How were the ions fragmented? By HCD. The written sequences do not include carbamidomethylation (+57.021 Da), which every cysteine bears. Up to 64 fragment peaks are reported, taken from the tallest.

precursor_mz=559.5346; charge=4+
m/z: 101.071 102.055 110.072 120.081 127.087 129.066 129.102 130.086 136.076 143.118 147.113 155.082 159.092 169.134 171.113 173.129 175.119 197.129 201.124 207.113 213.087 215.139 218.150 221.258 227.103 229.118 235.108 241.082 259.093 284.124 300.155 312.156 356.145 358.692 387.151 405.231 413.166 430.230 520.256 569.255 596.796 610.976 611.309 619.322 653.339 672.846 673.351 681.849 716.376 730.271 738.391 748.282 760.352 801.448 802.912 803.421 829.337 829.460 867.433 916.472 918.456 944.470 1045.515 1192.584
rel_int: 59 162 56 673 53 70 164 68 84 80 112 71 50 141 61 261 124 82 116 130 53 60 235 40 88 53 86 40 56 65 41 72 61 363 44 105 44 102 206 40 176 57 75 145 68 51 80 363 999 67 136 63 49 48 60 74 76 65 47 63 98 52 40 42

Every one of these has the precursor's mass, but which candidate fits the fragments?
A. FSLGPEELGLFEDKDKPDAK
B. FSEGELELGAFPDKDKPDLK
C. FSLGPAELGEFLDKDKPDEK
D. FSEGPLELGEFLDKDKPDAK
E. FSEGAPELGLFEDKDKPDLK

A fits best. b and y ions matched to peaks: 18 for A, 2 for B, 6 for C, 12 for D and 2 for E.

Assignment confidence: 99%
Peak annotations: {"147.113": "y1+", "218.150": "y2+", "430.230": "y4+", "673.351": "y6+", "801.448": "y7+", "916.472": "y8+", "1045.515": "y9+", "1192.584": "y10+", "596.796": "y10++", "653.339": "y11++", "681.849": "y12++", "738.391": "y13++", "802.912": "y14++", "867.433": "y15++", "610.976": "y16+++", "944.470": "y17++", "235.108": "b2+", "760.352": "b7+", "129.102": "y1-H2O+", "130.086": "y1-NH3+", "201.124": "y2-NH3+", "672.846": "y12-H2O++", "207.113": "a2+", "284.124": "internal GPE", "300.155": "internal ELG", "356.145": "internal PEE", "413.166": "internal GPEE", "102.055": "imm. E", "120.081": "imm. F", "611.309": "y16+++ iso1"}